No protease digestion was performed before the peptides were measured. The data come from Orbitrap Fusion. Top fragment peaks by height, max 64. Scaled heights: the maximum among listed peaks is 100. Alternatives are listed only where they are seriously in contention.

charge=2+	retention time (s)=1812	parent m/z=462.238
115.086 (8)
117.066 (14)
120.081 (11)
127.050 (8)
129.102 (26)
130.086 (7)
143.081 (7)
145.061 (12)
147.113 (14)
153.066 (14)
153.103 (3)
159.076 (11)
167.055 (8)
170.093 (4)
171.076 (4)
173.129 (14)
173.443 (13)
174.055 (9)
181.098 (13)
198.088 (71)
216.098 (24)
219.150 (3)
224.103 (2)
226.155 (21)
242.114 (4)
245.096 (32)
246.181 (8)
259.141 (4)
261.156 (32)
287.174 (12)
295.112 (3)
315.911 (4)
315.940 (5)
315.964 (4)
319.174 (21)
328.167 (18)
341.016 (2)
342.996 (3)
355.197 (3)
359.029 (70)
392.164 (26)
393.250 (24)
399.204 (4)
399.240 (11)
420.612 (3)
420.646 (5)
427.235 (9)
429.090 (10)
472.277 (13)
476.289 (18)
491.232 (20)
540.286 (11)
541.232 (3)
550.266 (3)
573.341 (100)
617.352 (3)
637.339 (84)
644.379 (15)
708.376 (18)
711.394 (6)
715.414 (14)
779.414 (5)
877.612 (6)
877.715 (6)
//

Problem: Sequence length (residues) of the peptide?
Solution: 9 residues in total.

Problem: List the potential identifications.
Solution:
  GSAAPM(+15.99)FVK - 99%

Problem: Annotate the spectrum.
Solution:
m/z 117.066: a2
m/z 120.081: imm F
m/z 127.050: b2-H2O
m/z 129.102: y1-H2O
m/z 130.086: y1-NH3
m/z 145.061: b2
m/z 147.113: y1
m/z 198.088: b3-H2O
m/z 216.098: b3
m/z 246.181: y2
m/z 287.174: y5-CH4SO++
m/z 319.174: y5++
m/z 392.164: internal PM(+15.99)F
m/z 393.250: y3
m/z 476.289: y4-CH4SO
m/z 491.232: internal PM(+15.99)FV
m/z 540.286: y4
m/z 573.341: y5-CH4SO
m/z 637.339: y5
m/z 644.379: y6-CH4SO
m/z 708.376: y6
m/z 715.414: y7-CH4SO
m/z 779.414: y7